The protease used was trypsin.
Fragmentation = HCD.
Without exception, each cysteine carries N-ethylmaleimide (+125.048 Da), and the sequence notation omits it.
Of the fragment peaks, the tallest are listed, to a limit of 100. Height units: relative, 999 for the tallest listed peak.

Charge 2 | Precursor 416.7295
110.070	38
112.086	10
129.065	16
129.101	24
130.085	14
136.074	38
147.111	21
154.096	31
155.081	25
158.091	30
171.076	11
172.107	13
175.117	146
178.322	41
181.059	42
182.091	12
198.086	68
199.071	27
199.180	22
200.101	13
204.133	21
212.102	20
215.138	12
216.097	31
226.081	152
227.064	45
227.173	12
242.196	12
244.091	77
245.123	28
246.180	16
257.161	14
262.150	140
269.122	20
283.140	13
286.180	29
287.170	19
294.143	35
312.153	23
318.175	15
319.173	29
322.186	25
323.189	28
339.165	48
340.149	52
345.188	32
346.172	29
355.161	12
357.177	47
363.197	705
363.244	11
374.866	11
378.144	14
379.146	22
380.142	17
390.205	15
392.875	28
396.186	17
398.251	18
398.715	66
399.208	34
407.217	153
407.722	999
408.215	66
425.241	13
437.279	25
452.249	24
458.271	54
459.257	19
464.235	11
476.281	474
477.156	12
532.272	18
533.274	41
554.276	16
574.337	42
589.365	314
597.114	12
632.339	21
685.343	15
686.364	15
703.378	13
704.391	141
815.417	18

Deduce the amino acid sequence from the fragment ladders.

A precursor at m/z 416.7295 with charge 2+ means a neutral mass of 831.444 Da.

Take water plus a proton (19.018) as the start and read the y series from the C-terminus:
y1 175.117: +156.099 = R
y2 262.150: +87.033 = S
y3 363.197: +101.047 = T
y4 476.281: +113.084 = L/I
y5 589.365: +113.084 = L/I
y6 704.391: +115.026 = D
Taking the last y ion from MH+ leaves 128.06 = Q

From the N-terminus, the b series, with one proton (1.007) as its origin:
b2 244.091: +243.084 = possibly D + Q, or E + N, or G + W
b3 357.177: +113.086 = L/I

Answer: the peptide is QDLLTSR, with calculated mass 831.445 Da. Note that the steps do not separate L from I.

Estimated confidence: 99%
Fragment matches: 175.117 y1 +R; 262.150 y2 +S; 363.197 y3 +T; 476.281 y4 +L; 589.365 y5 +L; 704.391 y6 +D; 244.091 b2 +QD; 357.177 b3 +L; 158.091 y1-NH3; 245.123 y2-NH3; 345.188 y3-H2O; 346.172 y3-NH3; 458.271 y4-H2O; 459.257 y4-NH3; 286.180 y5-H2O 2+; 226.081 b2-H2O; 227.064 b2-NH3; 339.165 b3-H2O; 340.149 b3-NH3; 452.249 b4-H2O; 554.276 b5-NH3; 216.097 a2; 407.722 parent-H2O 2+; 408.215 parent-NH3 2+; 199.180 int. LL-CO; 215.138 int. LT; 227.173 int. LL; 112.086 R-NH3 immonium